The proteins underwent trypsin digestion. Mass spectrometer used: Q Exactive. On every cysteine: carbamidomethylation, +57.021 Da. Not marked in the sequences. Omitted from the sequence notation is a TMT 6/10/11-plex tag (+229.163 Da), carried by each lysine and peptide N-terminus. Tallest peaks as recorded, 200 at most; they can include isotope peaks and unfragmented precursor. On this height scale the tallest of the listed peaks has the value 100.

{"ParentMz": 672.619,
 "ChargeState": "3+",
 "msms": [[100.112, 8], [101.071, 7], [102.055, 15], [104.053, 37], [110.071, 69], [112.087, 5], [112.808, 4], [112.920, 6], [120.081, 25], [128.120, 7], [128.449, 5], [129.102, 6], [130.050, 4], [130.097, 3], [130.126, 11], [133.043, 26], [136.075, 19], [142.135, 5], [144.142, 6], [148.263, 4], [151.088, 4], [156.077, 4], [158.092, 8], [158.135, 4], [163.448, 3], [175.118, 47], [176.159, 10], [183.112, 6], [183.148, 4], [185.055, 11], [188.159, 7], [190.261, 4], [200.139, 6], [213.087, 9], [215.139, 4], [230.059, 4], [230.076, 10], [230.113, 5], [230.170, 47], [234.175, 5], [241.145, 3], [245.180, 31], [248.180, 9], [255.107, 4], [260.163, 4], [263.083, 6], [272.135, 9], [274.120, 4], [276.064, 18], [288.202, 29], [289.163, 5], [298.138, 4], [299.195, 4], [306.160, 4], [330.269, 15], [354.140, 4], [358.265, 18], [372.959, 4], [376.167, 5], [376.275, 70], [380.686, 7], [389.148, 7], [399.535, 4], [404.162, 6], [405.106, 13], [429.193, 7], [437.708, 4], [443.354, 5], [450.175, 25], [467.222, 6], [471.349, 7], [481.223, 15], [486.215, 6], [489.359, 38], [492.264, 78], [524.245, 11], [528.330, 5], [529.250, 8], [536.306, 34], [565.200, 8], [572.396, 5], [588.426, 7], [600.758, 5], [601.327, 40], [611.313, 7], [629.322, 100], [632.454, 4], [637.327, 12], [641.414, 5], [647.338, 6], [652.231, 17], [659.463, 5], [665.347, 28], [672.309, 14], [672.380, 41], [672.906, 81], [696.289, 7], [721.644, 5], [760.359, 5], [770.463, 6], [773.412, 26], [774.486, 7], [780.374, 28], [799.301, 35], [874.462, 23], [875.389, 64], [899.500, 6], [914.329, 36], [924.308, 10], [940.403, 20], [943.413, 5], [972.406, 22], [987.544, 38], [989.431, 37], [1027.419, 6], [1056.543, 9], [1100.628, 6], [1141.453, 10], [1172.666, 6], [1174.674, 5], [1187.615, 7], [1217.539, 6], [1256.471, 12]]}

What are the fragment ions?
y1 175.118, y3 450.175, y4 565.200, y5 652.231, y6 799.301, y7 914.329, y8 1027.419, y9 1141.453, y10 1256.471, b2 492.264, b3 629.322, b4 760.359, b4++ 380.686, b5 875.389, b6 989.431, b8 1217.539, y1-NH3 158.092, y2-H2O 272.135, b3-H2O 611.313, b3-H2O++ 306.160, b5-H2O++ 429.193, b6-NH3 972.406, b6-H2O++ 486.215, b8-NH3++ 600.758, a3 601.327, internal-DN 230.076, internal-DC 276.064, imm. M 104.053, imm. H 110.071, imm. R-NH3 112.087, imm. F 120.081, imm. C(cam) 133.043, cleaved tag 230.170

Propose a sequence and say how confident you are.
FDHMDNLDFSDCN[Deamidated]R (99%)

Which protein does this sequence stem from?
JmjC domain-containing protein (NEMVEDRAFT_v1g172835, A7SPF6), residues 278 to 291.